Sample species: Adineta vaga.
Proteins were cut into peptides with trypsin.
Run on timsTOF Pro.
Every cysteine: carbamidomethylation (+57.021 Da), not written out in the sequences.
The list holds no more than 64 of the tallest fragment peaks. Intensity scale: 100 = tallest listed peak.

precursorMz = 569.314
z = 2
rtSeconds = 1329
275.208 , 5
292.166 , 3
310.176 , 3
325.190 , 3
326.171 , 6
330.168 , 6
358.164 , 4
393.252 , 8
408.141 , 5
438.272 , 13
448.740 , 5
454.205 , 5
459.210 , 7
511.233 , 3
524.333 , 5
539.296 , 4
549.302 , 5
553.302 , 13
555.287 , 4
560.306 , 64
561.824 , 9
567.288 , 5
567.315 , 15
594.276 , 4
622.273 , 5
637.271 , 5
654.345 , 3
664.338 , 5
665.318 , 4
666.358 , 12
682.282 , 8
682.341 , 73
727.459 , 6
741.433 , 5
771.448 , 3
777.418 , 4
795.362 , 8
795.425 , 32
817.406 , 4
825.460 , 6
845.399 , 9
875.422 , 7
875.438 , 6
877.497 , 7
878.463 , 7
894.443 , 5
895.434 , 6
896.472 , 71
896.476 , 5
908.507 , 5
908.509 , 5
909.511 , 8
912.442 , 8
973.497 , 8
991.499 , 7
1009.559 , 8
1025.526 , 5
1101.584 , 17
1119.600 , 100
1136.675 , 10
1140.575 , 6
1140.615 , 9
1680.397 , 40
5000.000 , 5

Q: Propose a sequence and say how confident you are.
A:
1. QLTLDEYKK, probability 99%

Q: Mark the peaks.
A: {"y2": 275.21, "YK internal": 292.17, "b3-H2O": 325.19, "b3-NH3": 326.17, "TLD internal": 330.17, "LDE internal": 358.16, "DEY internal": 408.14, "y3": 438.27, "y7^2+": 448.74, "TLDE internal": 459.21, "y4-H2O": 549.30, "b5-H2O": 553.30, "prec-H2O^2+": 560.31, "y4": 567.32, "y5-NH3": 665.32, "y5": 682.34, "y6-H2O": 777.42, "y6": 795.43, "b7-H2O": 845.40, "y7-H2O": 878.46, "y7": 896.47, "b8-H2O": 973.50, "y8": 1009.56}

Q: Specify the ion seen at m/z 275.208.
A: It is y2 at m/z 275.208: the last 2 residues (KK), charge 1+.

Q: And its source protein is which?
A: Hyaluronan/mRNA-binding protein domain-containing protein (EDS130_LOCUS23137, A0A814THQ0, Adineta ricciae), residues 405 to 413; the same sequence is also encoded elsewhere (other genes: 2).

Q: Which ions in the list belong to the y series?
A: y2, y3, y4, y5, y6, y7 and y8.

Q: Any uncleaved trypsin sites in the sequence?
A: Count: 1. Location: after K8.